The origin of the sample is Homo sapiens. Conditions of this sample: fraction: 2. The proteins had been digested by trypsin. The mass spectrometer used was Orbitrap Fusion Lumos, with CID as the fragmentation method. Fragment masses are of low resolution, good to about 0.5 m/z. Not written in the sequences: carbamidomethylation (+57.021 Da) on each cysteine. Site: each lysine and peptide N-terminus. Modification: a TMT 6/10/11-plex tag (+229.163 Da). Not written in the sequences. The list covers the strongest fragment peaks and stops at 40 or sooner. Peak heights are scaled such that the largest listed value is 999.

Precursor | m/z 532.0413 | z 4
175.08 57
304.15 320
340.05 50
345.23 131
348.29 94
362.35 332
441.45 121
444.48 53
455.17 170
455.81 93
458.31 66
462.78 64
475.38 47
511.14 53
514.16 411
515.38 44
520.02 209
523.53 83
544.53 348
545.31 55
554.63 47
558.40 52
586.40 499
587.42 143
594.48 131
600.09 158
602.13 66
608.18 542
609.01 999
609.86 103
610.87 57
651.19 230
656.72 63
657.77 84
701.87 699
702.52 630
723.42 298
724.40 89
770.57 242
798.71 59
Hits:
1. DIQHWESLKPEER, very high
Modifications: only the fixed ones
Calculated monoisotopic mass: 2124.1369 Da
Intensity explained: 78%
Bond coverage: 10 of 12
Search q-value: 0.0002
From protein: Ribonucleoside-diphosphate reductase subunit M2 (RRM2, P31350)
Residues: 112-124
Organism: Homo sapiens
Neutral mass: 2124.136 Da
Marked peaks:
175.08 57 y1
304.15 320 y2
340.05 50 none
345.23 131 b1
348.29 94 none
362.35 332 b4²⁺
441.45 121 none
444.48 53 y5²⁺
455.17 170 b5²⁺
455.81 93 none
458.31 66 b2
462.78 64 none
475.38 47 none
511.14 53 none
514.16 411 y10³⁺
515.38 44 none
520.02 209 b6²⁺
523.53 83 none
544.53 348 y7²⁺
545.31 55 none
554.63 47 none
558.40 52 a3
586.40 499 b3
587.42 143 b3 M+1
594.48 131 y12³⁺
600.09 158 y8-H2O²⁺
602.13 66 none
608.18 542 b11³⁺
609.01 999 y8²⁺
609.86 103 none
610.87 57 none
651.19 230 b12³⁺
656.72 63 none
657.77 84 none
701.87 699 y9²⁺
702.52 630 none
723.42 298 b4
724.40 89 b4 M+1
770.57 242 y10²⁺
798.71 59 b9²⁺